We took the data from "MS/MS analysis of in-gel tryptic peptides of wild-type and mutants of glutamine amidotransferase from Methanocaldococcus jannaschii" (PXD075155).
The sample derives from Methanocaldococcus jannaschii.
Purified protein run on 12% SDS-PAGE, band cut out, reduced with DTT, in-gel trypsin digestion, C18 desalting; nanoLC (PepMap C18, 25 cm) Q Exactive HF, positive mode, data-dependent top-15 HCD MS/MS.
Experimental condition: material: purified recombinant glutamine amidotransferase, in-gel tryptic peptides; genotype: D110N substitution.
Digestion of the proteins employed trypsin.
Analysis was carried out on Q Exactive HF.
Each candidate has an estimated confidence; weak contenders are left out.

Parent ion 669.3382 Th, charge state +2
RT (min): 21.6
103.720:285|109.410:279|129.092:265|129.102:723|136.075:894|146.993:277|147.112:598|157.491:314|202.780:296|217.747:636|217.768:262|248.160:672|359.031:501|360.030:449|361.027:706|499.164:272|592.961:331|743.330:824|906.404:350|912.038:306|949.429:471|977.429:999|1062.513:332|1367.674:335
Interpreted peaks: 147.112 = y(1) +K; 248.160 = y(2) +T; 743.330 = b(7); 977.429 = b(9) +YA; 129.102 = y(1)-H2O; 949.429 = a(9); 136.075 = imm. Y
Plausible peptides: {"GRAEAEEYALTK": "90%"}
Modifications: none | Calculated monoisotopic mass: 1336.6623 Da | Precursor mass error: -0.3 ppm | Matched intensity: 46% | Bond coverage: 4 of 11 | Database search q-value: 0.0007 | Protein: GMP synthase [glutamine-hydrolyzing] subunit A (guaAA, Q58970) | Measured neutral mass: 1336.662 Da